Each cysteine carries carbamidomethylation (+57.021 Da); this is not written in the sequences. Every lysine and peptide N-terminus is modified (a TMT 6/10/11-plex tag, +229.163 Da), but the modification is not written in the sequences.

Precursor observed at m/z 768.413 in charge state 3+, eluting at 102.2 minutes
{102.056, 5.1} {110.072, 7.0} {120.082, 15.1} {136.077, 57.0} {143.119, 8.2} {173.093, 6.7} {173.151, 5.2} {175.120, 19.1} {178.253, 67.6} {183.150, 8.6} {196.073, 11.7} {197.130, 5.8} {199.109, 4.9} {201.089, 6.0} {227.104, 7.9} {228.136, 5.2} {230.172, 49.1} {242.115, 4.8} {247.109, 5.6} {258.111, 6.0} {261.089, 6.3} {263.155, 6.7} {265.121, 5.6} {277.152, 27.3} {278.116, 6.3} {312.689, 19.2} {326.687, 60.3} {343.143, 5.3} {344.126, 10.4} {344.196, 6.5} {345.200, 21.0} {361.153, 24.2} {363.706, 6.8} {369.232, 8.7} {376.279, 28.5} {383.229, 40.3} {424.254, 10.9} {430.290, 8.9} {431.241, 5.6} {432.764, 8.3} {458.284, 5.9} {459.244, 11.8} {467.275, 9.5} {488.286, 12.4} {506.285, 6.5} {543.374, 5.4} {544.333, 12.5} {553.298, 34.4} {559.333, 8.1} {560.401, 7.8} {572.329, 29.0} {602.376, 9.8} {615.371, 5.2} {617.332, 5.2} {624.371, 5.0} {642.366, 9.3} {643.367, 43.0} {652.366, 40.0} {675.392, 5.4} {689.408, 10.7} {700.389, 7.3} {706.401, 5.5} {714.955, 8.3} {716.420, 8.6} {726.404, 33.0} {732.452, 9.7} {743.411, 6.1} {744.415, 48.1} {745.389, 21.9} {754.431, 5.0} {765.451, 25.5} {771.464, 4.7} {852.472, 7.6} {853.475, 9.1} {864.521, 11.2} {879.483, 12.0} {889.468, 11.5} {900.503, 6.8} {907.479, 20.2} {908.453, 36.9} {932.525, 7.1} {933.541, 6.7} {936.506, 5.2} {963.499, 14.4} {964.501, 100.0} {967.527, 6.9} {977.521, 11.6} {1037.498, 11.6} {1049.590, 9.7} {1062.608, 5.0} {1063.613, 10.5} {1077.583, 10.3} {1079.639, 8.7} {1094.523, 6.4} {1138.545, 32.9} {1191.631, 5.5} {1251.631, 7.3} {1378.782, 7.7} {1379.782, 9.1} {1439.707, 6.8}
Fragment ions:
175.120  y1
488.286  y4
617.332  y5
745.389  y7
908.453  y8
1037.498  y9
1138.545  y10
1251.631  y11
1439.707  y13
424.254  b2
553.298  b3
277.152  b3^2
652.366  b4
326.687  b4^2
765.451  b5
383.229  b5^2
864.521  b6
432.764  b6^2
933.541  b7-18
467.275  b7-18^2
624.371  a4
258.111  GAE internal
102.056  immonium E
110.072  immonium H
136.077  immonium Y
230.172  tag ion
Proposed peptide: GHEVLVSTLTEYGAELAER - confident
Modified residues: only the fixed ones
Intensity explained: 38%
Backbone bonds with an ion: 13 of 18
Source protein: Precorrin-6x reductase (Dhaf_1301, B8G239)
Position in protein: 23-41
Precursor neutral mass: 2302.217 Da
Residues whose order the peaks leave open: G1-H2, S7-T8, G13-A14, L16-E18

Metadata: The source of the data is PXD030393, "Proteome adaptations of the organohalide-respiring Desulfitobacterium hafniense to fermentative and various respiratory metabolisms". Material from Desulfitobacterium hafniense DCB-2 was analysed. Conditions of this sample: strain: DCB-2; material: cells; extract: OFF-Gel peptide fraction; fraction: 01. The sample was digested using trypsin. Precursors were fragmented using HCD; instrument: Orbitrap Fusion Lumos.